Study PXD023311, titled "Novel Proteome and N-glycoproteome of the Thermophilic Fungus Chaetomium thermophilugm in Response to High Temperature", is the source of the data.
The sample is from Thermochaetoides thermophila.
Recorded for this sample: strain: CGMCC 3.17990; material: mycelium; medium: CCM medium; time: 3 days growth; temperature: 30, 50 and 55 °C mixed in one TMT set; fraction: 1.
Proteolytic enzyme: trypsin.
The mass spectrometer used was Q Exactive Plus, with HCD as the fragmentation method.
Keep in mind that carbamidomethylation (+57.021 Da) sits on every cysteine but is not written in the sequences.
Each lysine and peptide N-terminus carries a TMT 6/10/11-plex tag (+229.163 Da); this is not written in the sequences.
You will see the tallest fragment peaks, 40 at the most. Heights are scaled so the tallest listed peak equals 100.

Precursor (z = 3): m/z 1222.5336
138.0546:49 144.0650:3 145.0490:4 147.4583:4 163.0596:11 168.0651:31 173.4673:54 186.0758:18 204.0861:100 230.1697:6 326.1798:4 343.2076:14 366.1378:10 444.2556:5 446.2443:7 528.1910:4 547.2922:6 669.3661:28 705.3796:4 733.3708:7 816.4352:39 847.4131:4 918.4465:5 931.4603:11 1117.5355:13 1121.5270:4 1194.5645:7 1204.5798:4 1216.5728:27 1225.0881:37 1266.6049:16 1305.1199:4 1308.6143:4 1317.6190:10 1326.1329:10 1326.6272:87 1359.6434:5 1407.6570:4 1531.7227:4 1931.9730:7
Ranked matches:
1. SETWN(HexNAc2Hex5)ATANQWDFPQTPAR | strong
Mods: an N-glycan of composition HexNAc2Hex5 on N5
Bonds covered: 13 of 18
Source protein: Putative cell wall protein (CTHT_0072510, G0SFX7)
Observed mass: 3664.579 Da
Residues whose order the peaks leave open: S1-E2, T7-A8, P14-Q15, P17-R19
Fragment assignments: 343.21 is y3; 444.26 is y4; 669.37 is y6; 816.44 is y7; 931.46 is y8; 1117.54 is y9; 1359.64 is y11; 1531.72 is y13; 446.24 is b2; 547.29 is b3; 733.37 is b4; 847.41 is b5; 918.45 is b6; 1204.58 is b9; 326.18 is y3-NH3; 705.38 is a4; 138.05 is oxonium HexNAc fragment; 144.07 is oxonium HexNAc fragment; 168.07 is oxonium HexNAc-2H2O; 186.08 is oxonium HexNAc-H2O; 204.09 is oxonium HexNAc; 366.14 is oxonium HexHexNAc; 528.19 is oxonium Hex2HexNAc; 1225.09 is Y0^2+; 1326.63 is Y1^2+; 230.17 is whole tag